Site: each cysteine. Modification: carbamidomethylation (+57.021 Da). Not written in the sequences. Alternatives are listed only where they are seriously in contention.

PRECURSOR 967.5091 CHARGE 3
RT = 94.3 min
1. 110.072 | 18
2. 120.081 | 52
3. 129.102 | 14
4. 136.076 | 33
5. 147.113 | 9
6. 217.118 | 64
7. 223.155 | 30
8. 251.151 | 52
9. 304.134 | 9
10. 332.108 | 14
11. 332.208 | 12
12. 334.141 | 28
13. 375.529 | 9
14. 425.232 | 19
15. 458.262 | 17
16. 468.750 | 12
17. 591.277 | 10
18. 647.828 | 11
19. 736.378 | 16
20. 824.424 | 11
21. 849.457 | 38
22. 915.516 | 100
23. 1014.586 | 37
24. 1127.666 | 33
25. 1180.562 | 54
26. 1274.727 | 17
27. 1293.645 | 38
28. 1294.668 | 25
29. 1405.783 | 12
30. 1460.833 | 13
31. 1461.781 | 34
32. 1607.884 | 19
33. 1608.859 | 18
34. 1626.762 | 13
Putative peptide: HLVGGSANISDEIFGEFIVPEKAETLK
Reliability: 90%
PTMs: none | Calculated mass: 2899.4967 Da | Precursor mass error: +3.0 ppm | Bonds covered: 11 of 26 | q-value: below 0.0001 | Protein: Threonine dehydratase 2 biosynthetic, chloroplastic (TD2, P25306) | Location: 502-528 | Protein's organism: Solanum lycopersicum | Order not fixed by the main ion series: H1-L2, V3-N8, D11-E12, F14-E16, P20-L26
Identified fragments: 110.072 (H immonium); 120.081 (F immonium); 129.102 (y1-H2O); 147.113 (y1); 223.155 (a2); 251.151 (b2); 332.108 (internal-SDE); 332.208 (b3-H2O); 334.141 (internal-FGE); 425.232 (b9^2); 458.262 (y8^2); 468.750 (b10^2); 736.378 (b8); 849.457 (b9); 915.516 (y8); 1014.586 (y9); 1127.666 (y10); 1180.562 (b12); 1274.727 (y11); 1293.645 (b13); 1607.884 (y14)

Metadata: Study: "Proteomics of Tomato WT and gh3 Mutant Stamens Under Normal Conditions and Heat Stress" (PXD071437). Sampled organism(s): Solanum lycopersicum. The sample: strain: Micro-Tom; material: stamens from 10 mm floral buds. The digest was prepared with trypsin. Spectra were acquired on Q Exactive.